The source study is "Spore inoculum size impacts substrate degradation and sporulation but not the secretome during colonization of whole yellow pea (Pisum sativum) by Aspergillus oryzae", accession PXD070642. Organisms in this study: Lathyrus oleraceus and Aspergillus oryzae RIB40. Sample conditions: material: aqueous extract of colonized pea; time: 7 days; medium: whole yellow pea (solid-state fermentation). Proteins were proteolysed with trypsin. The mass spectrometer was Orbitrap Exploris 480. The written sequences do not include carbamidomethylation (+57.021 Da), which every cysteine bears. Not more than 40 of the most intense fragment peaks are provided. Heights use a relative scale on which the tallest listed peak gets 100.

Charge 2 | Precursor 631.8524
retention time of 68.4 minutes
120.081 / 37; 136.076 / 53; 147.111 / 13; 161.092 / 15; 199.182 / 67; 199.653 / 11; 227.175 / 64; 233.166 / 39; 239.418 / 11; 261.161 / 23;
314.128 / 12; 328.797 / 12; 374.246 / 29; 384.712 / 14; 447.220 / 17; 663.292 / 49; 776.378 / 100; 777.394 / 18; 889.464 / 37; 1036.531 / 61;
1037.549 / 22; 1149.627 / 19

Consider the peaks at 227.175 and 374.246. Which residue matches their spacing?
The spacing of 147.071 matches phenylalanine (F), whose residue mass is 147.068.

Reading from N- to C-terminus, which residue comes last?
K, that is, lysine.

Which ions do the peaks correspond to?
- 147.111: y1
- 447.220: y4
- 663.292: y6
- 776.378: y7
- 889.464: y8
- 1036.531: y9
- 1149.627: y10
- 227.175: b2
- 374.246: b3
- 199.182: a2
- 233.166: int LF-28
- 261.161: int LF
- 120.081: imm F

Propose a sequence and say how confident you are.
ILFILTDDQGK
Reliability: secure, 99%

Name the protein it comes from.
Arylsulfatase (AO090701000355, Q2U8N6, Aspergillus oryzae), residues 22 to 32.

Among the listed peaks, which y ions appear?
y1, y4, y6, y7, y8, y9 and y10.

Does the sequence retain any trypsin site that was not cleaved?
It has none.